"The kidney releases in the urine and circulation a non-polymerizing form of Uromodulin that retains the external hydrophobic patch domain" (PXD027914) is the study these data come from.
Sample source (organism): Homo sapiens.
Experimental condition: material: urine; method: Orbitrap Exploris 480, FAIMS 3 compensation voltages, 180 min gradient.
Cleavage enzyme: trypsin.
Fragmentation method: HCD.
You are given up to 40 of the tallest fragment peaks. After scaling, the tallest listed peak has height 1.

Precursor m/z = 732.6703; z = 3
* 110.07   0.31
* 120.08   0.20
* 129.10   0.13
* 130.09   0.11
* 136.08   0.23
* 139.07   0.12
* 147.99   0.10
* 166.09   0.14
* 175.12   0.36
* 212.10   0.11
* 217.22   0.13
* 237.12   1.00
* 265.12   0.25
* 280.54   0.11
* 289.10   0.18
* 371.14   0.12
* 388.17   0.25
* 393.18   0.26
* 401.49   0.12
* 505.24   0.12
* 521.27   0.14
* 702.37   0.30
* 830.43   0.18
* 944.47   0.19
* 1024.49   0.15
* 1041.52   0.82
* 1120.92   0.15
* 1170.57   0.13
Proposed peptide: TYQVC(+57.02)QVM(+15.99)EPNQNNWLR (0.99)
Mods: carbamidomethylation on C5 and oxidation on M8
Formula: C93H142N28O30S2
Calculated monoisotopic mass: 2194.9888 Da
Mass error: +0.1 ppm
Explained intensity: 68%
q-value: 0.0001
Source protein: Ephrin type-A receptor 7 (EPHA7, Q15375)
Residues: 70-86
Annotation: a2 (237.12) | y8 (1041.52) | y1 (175.12) | y5 (702.37) | b3 (393.18) | int. QVC(+57.02) (388.17) | b2 (265.12) | Imm-Y (136.08) | y7 (944.47) | int. C(+57.02)Q (289.10) | y6 (830.43) | y8²⁺ (521.27) | y9 (1170.57) | int. PN (212.10)